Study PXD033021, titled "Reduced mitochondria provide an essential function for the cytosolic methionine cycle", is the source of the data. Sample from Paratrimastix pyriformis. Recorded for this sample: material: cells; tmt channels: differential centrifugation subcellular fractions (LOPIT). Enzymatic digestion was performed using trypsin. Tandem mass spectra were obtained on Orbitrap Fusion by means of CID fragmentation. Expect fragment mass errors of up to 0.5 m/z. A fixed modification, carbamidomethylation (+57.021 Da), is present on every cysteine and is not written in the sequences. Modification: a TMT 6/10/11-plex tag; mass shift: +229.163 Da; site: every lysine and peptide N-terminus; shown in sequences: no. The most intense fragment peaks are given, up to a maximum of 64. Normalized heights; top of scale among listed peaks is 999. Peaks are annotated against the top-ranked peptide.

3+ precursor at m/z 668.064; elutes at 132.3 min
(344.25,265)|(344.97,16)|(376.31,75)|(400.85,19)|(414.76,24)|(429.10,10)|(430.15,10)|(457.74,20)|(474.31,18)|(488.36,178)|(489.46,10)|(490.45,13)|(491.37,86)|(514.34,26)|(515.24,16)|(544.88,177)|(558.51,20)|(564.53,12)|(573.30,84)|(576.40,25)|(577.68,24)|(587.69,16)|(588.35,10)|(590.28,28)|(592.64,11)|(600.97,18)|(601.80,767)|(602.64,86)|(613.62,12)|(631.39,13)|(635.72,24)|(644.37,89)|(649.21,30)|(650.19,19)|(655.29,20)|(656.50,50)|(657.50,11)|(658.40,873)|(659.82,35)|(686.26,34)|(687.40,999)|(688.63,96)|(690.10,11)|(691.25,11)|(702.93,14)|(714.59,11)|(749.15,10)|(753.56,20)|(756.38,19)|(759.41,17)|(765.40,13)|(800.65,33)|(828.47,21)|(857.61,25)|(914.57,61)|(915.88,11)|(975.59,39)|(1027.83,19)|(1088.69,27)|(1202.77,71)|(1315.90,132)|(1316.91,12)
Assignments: 376.31 (y1), 491.37 (y2), 590.28 (y3), 687.40 (y4), 344.25 (y4^2), 800.65 (y5), 857.61 (y6), 914.57 (y7), 457.74 (y7^2), 514.34 (y8^2), 828.47 (b6), 414.76 (b6^2), 975.59 (b7), 488.36 (b7^2), 1088.69 (b8), 544.88 (b8^2), 1202.77 (b10), 601.80 (b10^2), 1315.90 (b11), 658.40 (b11^2), 558.51 (a4), 573.30 (b9^2 or y3-NH3), 1316.91 (b11 13C)
Putative IDs:
1. TAIAQNFLGGLPVDK, very high
Modified residues: only the fixed ones; Intensity explained: 82%; Bonds covered: 9 of 14; From protein: Dynein heavy chain 2 (PAPYR_7518, A0ABQ8UCZ1); Measured neutral mass: 2001.170 Da